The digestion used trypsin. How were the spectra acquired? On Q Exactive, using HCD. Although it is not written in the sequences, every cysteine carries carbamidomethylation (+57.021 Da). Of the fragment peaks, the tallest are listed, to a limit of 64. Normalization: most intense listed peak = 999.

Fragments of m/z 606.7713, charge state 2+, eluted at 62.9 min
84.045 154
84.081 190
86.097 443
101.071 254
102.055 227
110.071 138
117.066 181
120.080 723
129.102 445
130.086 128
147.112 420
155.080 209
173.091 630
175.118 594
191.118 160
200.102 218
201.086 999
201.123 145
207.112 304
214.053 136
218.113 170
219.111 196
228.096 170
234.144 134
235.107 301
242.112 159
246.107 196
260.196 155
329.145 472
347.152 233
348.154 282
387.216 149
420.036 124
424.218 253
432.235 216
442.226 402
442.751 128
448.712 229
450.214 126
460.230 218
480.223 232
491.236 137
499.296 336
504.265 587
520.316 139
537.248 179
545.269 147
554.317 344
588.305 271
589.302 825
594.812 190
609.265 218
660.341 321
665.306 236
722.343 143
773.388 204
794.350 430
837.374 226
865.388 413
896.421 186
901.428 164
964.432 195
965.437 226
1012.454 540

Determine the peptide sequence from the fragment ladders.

Converting the precursor at m/z 606.7713 (2+) to neutral mass gives 1211.528 Da.

The y ions, taken from the C-terminus, build up from water plus a proton (19.018):
y1 147.112: +128.094 = K
y2 234.144: +87.032 = S
y4 450.214: +216.070 = a gap (could be D + T, or E + S, in either order)
y5 537.248: +87.034 = S
y6 665.306: +128.058 = Q
y7 794.350: +129.044 = E
y8 865.388: +71.038 = A
y9 1012.454: +147.066 = F
Gap between the last y ion and the whole peptide (MH+): 200.08 = a gap (could be A + E, in either order)

b ladder (N-terminus first), start = proton (1.007):
b2 201.086: +200.079 = a gap (could be A + E, in either order)
b3 348.154: +147.068 = F

These steps get as far as [200.079 Da]FAEQS[216.070 Da]SK, leaving the gaps open.

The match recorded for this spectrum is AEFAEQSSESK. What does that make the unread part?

AE accounts for the 200.079 gap (calc. 200.080).
SE accounts for the 216.070 gap (calc. 216.075).
The whole peptide comes to 1211.531 Da, against 1211.528 measured.

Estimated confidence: 0.99
Matched peaks: 147.112 (y1 +K), 234.144 (y2 +S), 450.214 (y4 +SE), 537.248 (y5 +S), 665.306 (y6 +Q), 794.350 (y7 +E), 865.388 (y8 +A), 1012.454 (y9 +F), 201.086 (b2 +AE), 348.154 (b3 +F), 129.102 (y1-H2O), 130.086 (y1-NH3), 173.091 (a2), 329.145 (int AEQ), 84.045 (E-H2O immonium), 84.081 (K-NH3 immonium), 101.071 (Q immonium), 102.055 (E immonium), 120.080 (F immonium)